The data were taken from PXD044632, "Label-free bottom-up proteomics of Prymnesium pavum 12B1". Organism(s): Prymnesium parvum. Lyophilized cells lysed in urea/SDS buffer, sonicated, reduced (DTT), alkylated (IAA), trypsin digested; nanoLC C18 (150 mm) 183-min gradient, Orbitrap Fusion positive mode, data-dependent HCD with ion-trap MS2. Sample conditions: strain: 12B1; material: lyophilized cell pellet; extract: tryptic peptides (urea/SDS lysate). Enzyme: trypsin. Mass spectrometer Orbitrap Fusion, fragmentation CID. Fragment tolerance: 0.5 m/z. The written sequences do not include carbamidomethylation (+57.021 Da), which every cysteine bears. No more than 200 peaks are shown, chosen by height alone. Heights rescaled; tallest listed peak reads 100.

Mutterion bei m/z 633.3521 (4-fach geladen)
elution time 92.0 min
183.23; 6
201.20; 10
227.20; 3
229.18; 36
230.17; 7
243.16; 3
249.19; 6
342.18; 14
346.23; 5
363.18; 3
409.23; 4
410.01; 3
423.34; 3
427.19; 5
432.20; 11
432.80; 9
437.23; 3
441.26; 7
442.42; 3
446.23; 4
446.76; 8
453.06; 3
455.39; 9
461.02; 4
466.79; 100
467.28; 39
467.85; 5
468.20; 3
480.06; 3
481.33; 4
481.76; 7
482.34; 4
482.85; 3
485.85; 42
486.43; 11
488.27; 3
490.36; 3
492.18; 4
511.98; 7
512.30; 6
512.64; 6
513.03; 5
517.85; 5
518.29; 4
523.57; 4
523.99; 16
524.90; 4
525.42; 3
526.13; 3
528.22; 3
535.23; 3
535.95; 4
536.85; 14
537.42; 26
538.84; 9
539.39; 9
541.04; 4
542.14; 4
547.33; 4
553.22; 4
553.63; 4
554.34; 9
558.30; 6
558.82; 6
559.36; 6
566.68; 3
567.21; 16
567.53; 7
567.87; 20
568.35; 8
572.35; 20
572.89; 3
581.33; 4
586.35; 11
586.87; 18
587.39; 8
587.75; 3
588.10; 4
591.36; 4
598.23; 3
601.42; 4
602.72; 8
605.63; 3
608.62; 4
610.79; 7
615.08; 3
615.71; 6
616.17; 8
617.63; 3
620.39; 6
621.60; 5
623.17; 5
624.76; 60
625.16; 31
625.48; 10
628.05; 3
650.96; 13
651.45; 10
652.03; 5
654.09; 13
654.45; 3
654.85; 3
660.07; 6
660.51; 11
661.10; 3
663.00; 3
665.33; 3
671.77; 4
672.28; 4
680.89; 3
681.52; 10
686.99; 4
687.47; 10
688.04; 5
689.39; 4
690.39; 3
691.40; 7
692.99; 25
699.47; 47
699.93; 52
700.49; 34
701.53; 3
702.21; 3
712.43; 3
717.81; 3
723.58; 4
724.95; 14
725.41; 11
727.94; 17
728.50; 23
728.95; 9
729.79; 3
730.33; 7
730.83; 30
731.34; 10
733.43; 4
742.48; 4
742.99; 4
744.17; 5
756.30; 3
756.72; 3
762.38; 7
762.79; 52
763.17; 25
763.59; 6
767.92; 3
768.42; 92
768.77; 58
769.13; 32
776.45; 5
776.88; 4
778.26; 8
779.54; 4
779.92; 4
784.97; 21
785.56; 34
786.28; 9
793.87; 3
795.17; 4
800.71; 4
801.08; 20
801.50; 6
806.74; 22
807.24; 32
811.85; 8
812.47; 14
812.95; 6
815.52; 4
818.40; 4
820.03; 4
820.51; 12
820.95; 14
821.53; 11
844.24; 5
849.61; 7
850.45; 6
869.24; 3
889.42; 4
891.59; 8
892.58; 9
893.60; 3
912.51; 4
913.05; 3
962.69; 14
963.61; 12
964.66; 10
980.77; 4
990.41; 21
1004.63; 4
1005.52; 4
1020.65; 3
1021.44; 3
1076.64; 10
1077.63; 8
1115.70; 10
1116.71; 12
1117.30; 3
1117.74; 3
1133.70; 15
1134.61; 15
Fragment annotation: y3 = 363.18, y7 = 815.52, y8++ = 486.43, y9++ = 536.85, y10++ = 586.35, y11++ = 650.96, y12++ = 699.47, y12+++ = 466.79, y13++ = 727.94, y13+++ = 485.85, y14++ = 784.97, y15++ = 820.51, y19+++ = 692.99, y21+++ = 768.42, y22+++ = 806.74, b2 = 229.18, b3 = 342.18, b4 = 455.39, b5 = 554.34, b6 = 691.40, b7 = 778.26, b8 = 891.59, b9 = 962.69, b10 = 1076.64, b10++ = 538.84, b11 = 1133.70, b12++ = 616.17, a2 = 201.20, b10 13C = 1077.63
Best match: IDILVHSLANGPEVTRPLLETSR, 0.99
Mods: none
Error: -4.8 ppm
Cleavages seen: 17 of 22
Species: Prymnesium parvum
Stretches of unproven order: P17-E20, T21-R23